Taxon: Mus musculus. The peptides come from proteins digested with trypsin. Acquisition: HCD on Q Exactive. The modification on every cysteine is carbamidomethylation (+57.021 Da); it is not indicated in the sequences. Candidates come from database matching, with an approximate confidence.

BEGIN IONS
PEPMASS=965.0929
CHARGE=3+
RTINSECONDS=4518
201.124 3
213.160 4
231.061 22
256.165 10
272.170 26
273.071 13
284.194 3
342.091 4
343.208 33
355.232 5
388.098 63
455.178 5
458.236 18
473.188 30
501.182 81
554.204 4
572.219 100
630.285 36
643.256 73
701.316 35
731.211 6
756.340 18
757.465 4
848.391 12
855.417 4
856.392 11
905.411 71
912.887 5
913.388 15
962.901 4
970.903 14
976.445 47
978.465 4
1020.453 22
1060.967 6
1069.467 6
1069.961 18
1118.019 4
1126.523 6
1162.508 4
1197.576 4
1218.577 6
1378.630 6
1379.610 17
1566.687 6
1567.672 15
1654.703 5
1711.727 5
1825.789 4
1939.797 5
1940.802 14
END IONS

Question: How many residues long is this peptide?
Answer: Number of residues: 27.

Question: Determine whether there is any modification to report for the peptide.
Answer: Yes - acetylation on the N-terminus and a diglycine remnant of ubiquitin on K17.

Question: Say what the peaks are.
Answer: 572.219: b5, 501.182: b4, 643.256: b6, 905.411: y9, 388.098: b3, 976.445: y10, 630.285: y6, 701.316: y7, 343.208: y3, 473.188: a4, 272.170: y2, 231.061: int DD, 756.340: b7, 458.236: y4, 273.071: b2, 848.391: y8, 256.165: int IAA, 1069.467: y20²⁺, 1218.577: y11, 1060.967: y20-NH3²⁺, 1566.687: y14, 1378.630: y12, 1939.797: y18, 912.887: y17²⁺, 355.232: int AALV, 855.417: b8, 213.160: int LV, 554.204: b5-H2O, 284.194: int ALV

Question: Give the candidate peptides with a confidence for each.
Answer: [Acetyl]-DDDIAALVVDNGSGMCK[GG]AGFAGDDAPR
Certainty: 99%